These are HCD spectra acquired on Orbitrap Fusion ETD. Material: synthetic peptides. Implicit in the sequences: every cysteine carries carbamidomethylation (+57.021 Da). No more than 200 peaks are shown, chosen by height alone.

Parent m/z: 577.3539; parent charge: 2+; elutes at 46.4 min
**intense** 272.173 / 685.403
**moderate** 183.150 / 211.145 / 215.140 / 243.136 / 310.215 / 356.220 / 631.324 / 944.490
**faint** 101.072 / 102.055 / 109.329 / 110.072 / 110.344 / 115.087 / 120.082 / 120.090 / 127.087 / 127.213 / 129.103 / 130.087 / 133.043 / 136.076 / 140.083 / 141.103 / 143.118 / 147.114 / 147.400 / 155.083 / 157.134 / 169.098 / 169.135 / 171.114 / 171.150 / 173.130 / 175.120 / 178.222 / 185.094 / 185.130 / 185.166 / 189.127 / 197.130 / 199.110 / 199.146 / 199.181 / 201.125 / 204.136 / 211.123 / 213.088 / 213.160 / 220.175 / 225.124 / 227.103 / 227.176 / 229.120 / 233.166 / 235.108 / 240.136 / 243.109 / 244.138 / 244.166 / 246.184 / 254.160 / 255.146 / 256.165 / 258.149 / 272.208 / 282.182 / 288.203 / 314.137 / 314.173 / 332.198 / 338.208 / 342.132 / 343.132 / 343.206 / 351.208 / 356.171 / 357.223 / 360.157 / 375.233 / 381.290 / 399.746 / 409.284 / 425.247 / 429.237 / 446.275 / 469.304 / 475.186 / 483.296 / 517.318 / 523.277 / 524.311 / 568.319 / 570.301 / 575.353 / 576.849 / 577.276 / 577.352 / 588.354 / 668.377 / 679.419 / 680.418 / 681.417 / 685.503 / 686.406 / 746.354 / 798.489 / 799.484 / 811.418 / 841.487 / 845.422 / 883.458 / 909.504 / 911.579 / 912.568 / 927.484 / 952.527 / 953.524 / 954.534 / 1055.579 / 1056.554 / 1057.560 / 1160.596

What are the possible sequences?
#1 ELLLPAAASLR: high, 99%

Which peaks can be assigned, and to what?
ion	m/z
y1	175.120
y2	288.203
y3	375.233
y4	446.275
y5	517.318
y6	588.354
y7	685.403
y7(2+)	343.206
y8	798.489
y8(2+)	399.746
y9	911.579
b2	243.136
b3	356.220
b4	469.304
y3-H2O	357.223
y7-NH3	668.377
b2-H2O	225.124
b3-H2O	338.208
a1	102.055
a2	215.140
prec(2+)	577.352
int(PAA)	240.136
int(LPA)	282.182
b2 M+1	244.138
y7 M+1	686.406
y8 M+1	799.484
y9 M+1	912.568